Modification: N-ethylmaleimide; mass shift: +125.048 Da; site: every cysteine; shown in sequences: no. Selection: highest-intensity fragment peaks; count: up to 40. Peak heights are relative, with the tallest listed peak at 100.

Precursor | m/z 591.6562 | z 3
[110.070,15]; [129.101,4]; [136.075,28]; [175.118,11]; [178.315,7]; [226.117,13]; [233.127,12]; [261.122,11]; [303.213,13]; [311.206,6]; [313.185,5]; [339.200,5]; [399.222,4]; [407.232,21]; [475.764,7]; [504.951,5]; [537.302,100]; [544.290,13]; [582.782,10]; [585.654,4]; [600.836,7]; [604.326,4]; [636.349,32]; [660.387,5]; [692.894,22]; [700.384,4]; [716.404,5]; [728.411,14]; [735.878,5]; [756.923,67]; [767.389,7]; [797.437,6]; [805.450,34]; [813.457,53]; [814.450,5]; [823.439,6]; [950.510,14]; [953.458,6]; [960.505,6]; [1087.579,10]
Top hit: YPGAIAIHHPNVAEKR (confidence 99%)
PTMs: none
Theoretical neutral mass: 1771.9482 Da
Precursor error: -0.8 ppm
Share of listed intensity explained: 89%
Taxon: Achromobacter lyticus
Neutral mass: 1771.947 Da
Termini: one end was not made by the enzyme
Ion assignments: 175.118 y1, 303.213 y2, 716.404 y6, 813.457 y7, 407.232 y7^2, 950.510 y8, 475.764 y8^2, 1087.579 y9, 544.290 y9^2, 600.836 y10^2, 636.349 y11^2, 692.894 y12^2, 728.411 y13^2, 756.923 y14^2, 504.951 y14^3, 805.450 y15^2, 537.302 y15^3, 261.122 b2, 823.439 b8, 960.505 b9, 735.878 b14^2, 233.127 a2, 585.654 p-H2O^3, 226.117 int(PGA), 313.185 int(GAIA), 339.200 int(PGAI), 110.070 H immonium, 136.075 Y immonium

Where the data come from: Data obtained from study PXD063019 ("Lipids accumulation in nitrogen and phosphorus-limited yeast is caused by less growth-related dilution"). The study covers Yarrowia lipolytica and Rhodotorula toruloides. Conditions of this sample: strain: IFO0880; material: cells; method: label-free data-dependent acquisition, Orbitrap Fusion Lumos. The peptides result from digestion with trypsin. Tandem mass spectra were obtained by HCD.